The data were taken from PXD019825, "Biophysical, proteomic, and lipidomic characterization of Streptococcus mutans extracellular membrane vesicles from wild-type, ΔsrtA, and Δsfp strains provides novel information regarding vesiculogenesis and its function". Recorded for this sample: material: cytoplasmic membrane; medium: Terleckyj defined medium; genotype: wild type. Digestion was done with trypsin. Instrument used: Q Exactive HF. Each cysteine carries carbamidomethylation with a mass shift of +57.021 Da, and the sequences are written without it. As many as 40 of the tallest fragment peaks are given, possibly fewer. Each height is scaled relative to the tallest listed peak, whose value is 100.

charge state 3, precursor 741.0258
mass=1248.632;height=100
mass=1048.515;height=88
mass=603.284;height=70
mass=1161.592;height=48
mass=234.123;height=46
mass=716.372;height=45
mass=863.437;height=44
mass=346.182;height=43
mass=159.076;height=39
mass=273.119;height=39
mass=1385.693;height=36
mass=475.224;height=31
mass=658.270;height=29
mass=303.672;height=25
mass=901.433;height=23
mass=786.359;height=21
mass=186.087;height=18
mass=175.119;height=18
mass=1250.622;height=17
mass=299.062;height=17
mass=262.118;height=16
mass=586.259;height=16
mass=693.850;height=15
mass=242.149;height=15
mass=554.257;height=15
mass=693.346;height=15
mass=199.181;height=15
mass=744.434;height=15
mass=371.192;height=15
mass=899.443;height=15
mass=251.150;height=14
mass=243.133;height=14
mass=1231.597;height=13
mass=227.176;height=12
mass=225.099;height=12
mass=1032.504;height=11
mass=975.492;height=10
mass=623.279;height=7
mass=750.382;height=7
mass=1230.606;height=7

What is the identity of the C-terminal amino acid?
Arginine, symbol R.

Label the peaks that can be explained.
175.119 y1, 346.182 y3, 475.224 y4, 603.284 y5, 716.372 y6, 863.437 y7, 1048.515 y9, 1161.592 y10, 1248.632 y11, 1385.693 y12, 693.346 y12++, 901.433 y16++, 159.076 b2, 273.119 b3, 586.259 y5-NH3, 1230.606 y11-H2O, 1231.597 y11-NH3, 186.087 internal AN, 225.099 internal HS, 234.123 internal NF-CO, 242.149 internal IQ, 251.150 internal LH, 262.118 internal NF, 371.192 internal IQE, 693.850 y12++ iso1

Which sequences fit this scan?
SANFSTDLHSLGQFIQEGNR [0.99]

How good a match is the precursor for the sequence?
The theoretical value, m/z 741.0259, yields a relative error of -0.2 ppm.

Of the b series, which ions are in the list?
b2 and b3.